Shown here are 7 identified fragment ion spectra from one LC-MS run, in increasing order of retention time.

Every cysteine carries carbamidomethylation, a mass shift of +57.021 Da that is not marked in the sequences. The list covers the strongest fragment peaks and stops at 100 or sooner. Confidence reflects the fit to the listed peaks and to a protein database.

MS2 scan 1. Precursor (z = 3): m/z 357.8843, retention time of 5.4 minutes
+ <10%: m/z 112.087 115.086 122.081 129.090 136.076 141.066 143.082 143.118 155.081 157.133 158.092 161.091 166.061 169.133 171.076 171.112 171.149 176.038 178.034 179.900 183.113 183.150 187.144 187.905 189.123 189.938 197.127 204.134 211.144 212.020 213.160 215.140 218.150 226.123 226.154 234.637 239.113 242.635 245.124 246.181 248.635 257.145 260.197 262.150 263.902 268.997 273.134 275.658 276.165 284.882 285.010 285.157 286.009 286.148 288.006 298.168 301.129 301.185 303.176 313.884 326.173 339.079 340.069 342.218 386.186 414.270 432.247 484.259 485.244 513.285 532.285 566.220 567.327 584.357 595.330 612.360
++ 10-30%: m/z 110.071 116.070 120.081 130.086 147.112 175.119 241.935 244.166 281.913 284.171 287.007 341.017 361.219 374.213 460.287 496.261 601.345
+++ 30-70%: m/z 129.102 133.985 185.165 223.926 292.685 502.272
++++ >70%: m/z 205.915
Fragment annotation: y1 175.119, y2 262.150, y3 361.219, y4 460.287, b4 513.285, b4++ 257.145, b5 612.360, y1-NH3 158.092, y2-NH3 245.124, b4-NH3 496.261, b4-NH3++ 248.635, b5-NH3 595.330, b5-NH3++ 298.168, a5 584.357, imm(R-NH3) 112.087
Interpretation: KRNNVVVSR, fairly confident
Calculated mass: 1070.6309 Da

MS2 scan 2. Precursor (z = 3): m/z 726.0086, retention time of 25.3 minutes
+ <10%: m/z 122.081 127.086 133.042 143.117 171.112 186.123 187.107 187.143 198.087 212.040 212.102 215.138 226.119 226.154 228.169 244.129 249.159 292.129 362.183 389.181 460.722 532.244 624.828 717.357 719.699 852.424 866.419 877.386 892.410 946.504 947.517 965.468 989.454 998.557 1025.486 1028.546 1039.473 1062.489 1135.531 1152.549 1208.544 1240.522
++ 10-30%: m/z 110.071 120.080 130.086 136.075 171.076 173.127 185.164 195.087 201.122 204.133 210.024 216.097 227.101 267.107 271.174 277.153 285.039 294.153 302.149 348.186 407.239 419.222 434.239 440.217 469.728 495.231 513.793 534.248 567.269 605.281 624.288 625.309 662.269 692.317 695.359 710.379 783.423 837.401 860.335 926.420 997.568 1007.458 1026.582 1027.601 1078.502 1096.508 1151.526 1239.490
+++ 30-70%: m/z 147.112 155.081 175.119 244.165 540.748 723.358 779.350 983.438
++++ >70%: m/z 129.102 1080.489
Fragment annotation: y1 147.112, y2 204.133, y4 419.222, y5 534.248, y6 605.281, y7 692.317, y8 779.350, y9 926.420, y10 983.438, y11 1080.489, y11++ 540.748, y12 1151.526, b2 195.087, b3 294.153, b4 407.239, b5 567.269, b6 624.288, b7 723.358, b7++ 362.183, b8 837.401, b9++ 469.728, b10 1025.486, b11 1096.508, y1-H2O 129.102, y1-NH3 130.086, y2-H2O 186.123, y2-NH3 187.107, y11-H2O 1062.489, b9-H2O++ 460.722, b10-H2O 1007.458, b11-H2O 1078.502, a7 695.359, PG-CO internal 127.086, PG internal 155.081, NT-H2O internal 198.087, NT internal 216.097, APG internal 226.119, GFS internal 292.129, PGF internal 302.149, PGFS internal 389.181, imm(H) 110.071, imm(F) 120.080, imm(C(cam)) 133.042
Interpretation: GHVLCGVNTSAPGFSSADSQGK, confident
Calculated mass: 2175.0015 Da

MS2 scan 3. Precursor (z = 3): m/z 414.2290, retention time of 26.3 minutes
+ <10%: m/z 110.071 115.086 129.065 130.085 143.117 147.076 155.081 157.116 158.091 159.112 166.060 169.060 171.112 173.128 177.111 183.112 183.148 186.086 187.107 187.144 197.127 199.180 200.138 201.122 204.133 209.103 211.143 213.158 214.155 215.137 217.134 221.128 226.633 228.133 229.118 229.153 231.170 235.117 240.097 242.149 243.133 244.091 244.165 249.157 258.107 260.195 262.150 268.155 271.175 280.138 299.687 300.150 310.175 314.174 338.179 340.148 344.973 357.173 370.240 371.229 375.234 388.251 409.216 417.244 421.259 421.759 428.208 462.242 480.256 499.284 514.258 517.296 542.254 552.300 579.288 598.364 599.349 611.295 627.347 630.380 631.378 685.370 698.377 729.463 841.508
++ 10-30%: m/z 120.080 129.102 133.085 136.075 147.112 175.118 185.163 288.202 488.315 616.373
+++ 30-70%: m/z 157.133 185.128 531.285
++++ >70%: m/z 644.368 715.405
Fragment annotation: y1 147.112, y2 260.195, y3 388.251, y4 517.296, y5 630.380, b2 201.122, b3 338.179, b4 409.216, b5 480.256, b6 611.295, y1-H2O 129.102, y1-NH3 130.085, y3-H2O 370.240, y3-NH3 371.229, y4-H2O 499.284, b2-H2O 183.112, b5-H2O 462.242, a2 173.128, imm(H) 110.071
Interpretation: TVHAAMLEQLK, fairly confident
Calculated mass: 1239.6645 Da

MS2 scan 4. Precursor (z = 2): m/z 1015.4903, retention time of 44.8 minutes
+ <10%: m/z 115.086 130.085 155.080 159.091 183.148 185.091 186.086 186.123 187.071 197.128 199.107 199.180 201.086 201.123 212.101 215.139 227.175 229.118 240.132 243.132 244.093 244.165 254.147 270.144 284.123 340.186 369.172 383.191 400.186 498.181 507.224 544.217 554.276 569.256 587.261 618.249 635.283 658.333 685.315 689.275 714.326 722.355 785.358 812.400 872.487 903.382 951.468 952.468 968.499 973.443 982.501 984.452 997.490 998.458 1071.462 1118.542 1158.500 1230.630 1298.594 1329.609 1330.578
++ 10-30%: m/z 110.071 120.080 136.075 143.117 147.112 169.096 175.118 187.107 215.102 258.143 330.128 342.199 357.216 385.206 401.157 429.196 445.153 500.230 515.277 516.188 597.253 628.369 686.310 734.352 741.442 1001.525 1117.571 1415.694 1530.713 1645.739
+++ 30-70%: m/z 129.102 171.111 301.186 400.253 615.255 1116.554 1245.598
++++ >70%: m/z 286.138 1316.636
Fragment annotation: y1 147.112, y2 244.165, y3 301.186, y4 400.253, y5 515.277, y6 628.369, y7 741.442, y8 872.487, y9 1001.525, y10 1116.554, y11 1245.598, y12 1316.636, y13 1415.694, y14 1530.713, y15 1645.739, b2 171.111, b3 286.138, b4 385.206, b5 500.230, b6 615.255, b7 714.326, b8 785.358, y1-H2O 129.102, y1-NH3 130.085, b6-H2O 597.253, a2 143.117, a3 258.143, a6 587.261, GP internal 155.080, AD internal 187.071, DV-CO internal 187.107, IL-CO internal 199.180, AE internal 201.086, LD-CO internal 201.123, DV internal 215.102, IL internal 227.175, LD internal 229.118, VGP internal 254.147, DVD internal 330.128, ILD internal 342.199, DVGP internal 369.172, VDDV internal 429.196, DVDD internal 445.153
Interpretation: VADVDDVAEDEMILDVGPK, confident
Calculated mass: 2028.9562 Da

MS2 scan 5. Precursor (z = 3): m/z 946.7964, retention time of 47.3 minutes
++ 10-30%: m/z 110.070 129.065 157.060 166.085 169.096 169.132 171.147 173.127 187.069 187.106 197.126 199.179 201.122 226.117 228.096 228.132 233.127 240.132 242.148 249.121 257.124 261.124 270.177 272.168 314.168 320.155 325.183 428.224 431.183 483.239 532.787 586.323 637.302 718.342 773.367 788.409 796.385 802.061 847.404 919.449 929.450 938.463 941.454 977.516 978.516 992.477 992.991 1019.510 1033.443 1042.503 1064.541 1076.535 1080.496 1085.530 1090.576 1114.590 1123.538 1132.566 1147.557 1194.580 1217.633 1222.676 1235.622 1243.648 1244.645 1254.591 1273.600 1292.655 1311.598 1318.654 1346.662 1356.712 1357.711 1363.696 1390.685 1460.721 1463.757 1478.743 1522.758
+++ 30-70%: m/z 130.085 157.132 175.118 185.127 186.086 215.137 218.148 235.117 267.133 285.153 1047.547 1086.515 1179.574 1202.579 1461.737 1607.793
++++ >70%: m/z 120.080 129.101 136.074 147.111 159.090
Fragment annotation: y1 147.111, y2 218.148, y7 788.409, y9++ 532.787, y10 1179.574, y11 1292.655, y12 1363.696, y14++ 796.385, y18++ 992.477, y20++ 1085.530, y22++ 1202.579, b2 187.069, b23++ 1254.591, y1-H2O 129.101, y1-NH3 130.085, y2-NH3 201.122, y9-NH3 1047.547, y12-NH3 1346.662, y13-NH3 1460.721, y20-H2O++ 1076.535, b21-H2O++ 1123.538, ELA internal 314.168, imm(H) 110.070, imm(F) 120.080, imm(Y) 136.074
Interpretation: ADFTPHSVFSASNNAIDYLRGDELAK, fairly confident
Calculated mass: 2837.3620 Da

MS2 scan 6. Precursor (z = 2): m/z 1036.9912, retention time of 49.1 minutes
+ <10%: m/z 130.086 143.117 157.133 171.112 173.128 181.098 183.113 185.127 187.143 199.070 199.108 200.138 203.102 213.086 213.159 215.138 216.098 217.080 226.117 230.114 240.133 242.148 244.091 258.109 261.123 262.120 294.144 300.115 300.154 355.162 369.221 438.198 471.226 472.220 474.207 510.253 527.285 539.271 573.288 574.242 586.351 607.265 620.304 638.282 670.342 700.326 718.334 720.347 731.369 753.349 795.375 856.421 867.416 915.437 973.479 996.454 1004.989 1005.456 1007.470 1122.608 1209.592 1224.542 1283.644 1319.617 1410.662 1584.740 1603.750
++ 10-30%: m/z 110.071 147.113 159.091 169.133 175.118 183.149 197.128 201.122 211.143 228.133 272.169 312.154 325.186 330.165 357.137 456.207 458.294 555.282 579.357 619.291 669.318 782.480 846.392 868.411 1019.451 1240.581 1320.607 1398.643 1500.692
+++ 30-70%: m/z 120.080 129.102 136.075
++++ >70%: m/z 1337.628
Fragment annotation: y1 147.113, y6 607.265, y7 720.347, y8 867.416, y9 996.454, y11 1240.581, y12 1337.628, y12++ 669.318, y13 1500.692, y16++ 915.437, b6 573.288, y1-NH3 130.086, y12-H2O 1319.617, y12-NH3 1320.607, b3-H2O 226.117, b4-H2O 355.162, b5-H2O 456.207, b6-H2O 555.282, b7-H2O 718.334, a2 129.102, ETV-H2O internal 312.154, ETV internal 330.165, PPFEFL internal 731.369, imm(F) 120.080, imm(Y) 136.075
Interpretation: VGSETVYPPFEFLDSNSGK, confident
Calculated mass: 2071.9739 Da

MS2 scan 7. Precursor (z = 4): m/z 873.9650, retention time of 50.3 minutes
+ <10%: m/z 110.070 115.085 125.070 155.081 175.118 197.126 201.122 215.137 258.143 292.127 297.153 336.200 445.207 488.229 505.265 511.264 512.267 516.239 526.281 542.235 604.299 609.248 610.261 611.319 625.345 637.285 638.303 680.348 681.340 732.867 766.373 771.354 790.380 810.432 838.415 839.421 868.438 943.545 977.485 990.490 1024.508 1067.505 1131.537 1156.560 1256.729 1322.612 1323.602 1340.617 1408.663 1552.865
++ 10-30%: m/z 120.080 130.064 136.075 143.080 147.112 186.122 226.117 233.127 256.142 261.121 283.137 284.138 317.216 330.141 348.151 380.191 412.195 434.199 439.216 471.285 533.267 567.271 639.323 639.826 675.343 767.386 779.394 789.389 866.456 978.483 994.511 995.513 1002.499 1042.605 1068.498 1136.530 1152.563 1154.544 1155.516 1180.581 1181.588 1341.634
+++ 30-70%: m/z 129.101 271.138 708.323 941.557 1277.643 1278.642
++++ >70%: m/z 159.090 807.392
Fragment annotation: y3 317.216, y9 941.557, y9++ 471.285, y10 1042.605, y12 1256.729, y16 1552.865, b2 143.080, b3 271.138, b4 434.199, b5 533.267, b6 604.299, b7 675.343, b8 789.389, b2-H2O 125.070, b5-NH3 516.239, b9-H2O 868.438, b12-H2O 1152.563, a2 115.085, PGA internal 226.117, ANP internal 283.137, PGAA internal 297.153, WQP internal 412.195, PSLDL internal 526.281, PGQVC internal 542.235, imm(Y) 136.075, imm(W) 159.090
Interpretation: AAQYVAANPGQVCPAKWQPGAATLTPSLDLVGKI, fairly confident
Calculated mass: 3491.8235 Da
Further peaks fit a co-eluting peptide: VVHGEDAVPYSWPWQVSLQYEK (3+), giving y1 147.112, b3 336.200, y3 439.216, y4 567.271, b6 637.285, b7 708.323, y6 767.386, b8 807.392, y7 866.456, y8 994.511, b10 1067.505, b11 1154.544, y9 1180.581, y10 1277.643, b12 1340.617

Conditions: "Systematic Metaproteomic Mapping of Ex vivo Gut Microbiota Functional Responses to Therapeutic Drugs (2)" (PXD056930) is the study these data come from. The sample: organism: human gut metagenome; material: feces (ex vivo cultured gut microbiota). Peptides were produced with trypsin as the protease. Peptides were fragmented with HCD and the spectra were recorded on Orbitrap Exploris 480.